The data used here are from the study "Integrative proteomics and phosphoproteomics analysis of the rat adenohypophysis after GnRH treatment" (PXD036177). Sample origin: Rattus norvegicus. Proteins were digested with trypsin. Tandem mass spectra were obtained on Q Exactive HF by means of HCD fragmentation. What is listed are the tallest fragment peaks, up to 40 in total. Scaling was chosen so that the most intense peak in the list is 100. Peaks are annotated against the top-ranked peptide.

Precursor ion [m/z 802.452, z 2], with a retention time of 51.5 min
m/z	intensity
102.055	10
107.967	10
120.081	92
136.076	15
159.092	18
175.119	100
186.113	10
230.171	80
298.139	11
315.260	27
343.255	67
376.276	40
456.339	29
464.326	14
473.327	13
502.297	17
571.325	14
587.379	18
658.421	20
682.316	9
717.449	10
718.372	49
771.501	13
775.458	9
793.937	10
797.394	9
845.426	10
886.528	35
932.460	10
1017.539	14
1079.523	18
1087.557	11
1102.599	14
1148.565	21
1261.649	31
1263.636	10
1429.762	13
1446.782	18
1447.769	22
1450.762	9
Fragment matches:
ion	m/z
y1 +R	175.12
y4 +LVD	502.30
y6 +SE	718.37
y10	1148.57
y11 +L	1261.65
b1 +(+229.16)-I	343.26
b2 +L	456.34
b3 +M	587.38
b4 +A	658.42
b5 +I	771.50
b6 +D	886.53
b8 +SE	1102.60
a1	315.26
prec-NH3++	793.94
imm E	102.06
intact tag	230.17
Assignment: (+229.16)-ILMAIDSELVDR
Reliability: confident, 99%
PTMs: a TMT 6/10/11-plex tag on the N-terminus | Molecular formula: C67[13C]4H123N16[15N]O22S | Calculated monoisotopic mass: 1602.8854 Da | Explained intensity: 57% | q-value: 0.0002 | Order not fixed by the main ion series: S7-E8, L9-D11